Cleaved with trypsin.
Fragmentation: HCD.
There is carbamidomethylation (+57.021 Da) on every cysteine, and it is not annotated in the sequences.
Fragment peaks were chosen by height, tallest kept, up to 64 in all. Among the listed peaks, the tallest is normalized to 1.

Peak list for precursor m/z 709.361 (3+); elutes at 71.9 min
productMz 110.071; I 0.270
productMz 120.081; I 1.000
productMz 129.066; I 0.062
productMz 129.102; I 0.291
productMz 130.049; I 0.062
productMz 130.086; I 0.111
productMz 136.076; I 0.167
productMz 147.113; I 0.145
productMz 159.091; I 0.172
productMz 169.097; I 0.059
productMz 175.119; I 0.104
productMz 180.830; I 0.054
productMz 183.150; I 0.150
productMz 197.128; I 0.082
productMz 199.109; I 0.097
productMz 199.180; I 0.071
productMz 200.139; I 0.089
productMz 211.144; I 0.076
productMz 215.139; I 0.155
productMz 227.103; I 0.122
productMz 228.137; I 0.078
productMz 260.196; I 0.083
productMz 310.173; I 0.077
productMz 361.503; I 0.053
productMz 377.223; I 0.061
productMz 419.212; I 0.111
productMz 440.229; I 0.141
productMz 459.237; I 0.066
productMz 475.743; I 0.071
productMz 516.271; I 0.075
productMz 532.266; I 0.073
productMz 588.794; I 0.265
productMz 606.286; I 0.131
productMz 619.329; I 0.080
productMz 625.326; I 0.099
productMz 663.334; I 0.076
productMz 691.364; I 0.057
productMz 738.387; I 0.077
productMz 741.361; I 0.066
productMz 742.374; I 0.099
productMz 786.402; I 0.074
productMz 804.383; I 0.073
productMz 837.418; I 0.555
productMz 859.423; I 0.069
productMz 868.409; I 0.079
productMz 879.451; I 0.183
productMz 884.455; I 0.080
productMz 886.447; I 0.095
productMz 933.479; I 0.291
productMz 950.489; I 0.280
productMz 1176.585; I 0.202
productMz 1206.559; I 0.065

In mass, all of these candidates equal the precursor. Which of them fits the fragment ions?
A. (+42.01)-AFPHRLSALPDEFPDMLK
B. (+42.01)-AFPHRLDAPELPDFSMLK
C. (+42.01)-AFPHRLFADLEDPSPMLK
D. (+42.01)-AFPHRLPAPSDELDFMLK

(+42.01)-AFPHRLDAPELPDFSMLK, choice B. In terms of matched b and y ions, the counts are 5 for A, 14 for B, 5 for C and 5 for D.

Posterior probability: 99%
Matched peaks: 147.113 is y1 | 260.196 is y2 | 625.326 is y5 | 837.418 is y7 | 419.212 is y7 2+ | 738.387 is y13 2+ | 933.479 is y16 2+ | 879.451 is b7 | 440.229 is b7 2+ | 950.489 is b8 | 475.743 is b8 2+ | 1176.585 is b10 | 588.794 is b10 2+ | 868.409 is b15 2+ | 129.102 is y1-H2O | 130.086 is y1-NH3 | 742.374 is b13-H2O 2+ | 859.423 is b15-H2O 2+ | 169.097 is internal-AP | 183.150 is internal-LP-CO | 199.109 is internal-PE-CO | 211.144 is internal-LP | 227.103 is internal-PE | 619.329 is internal-PHRLD | 110.071 is imm(H) | 120.081 is imm(F)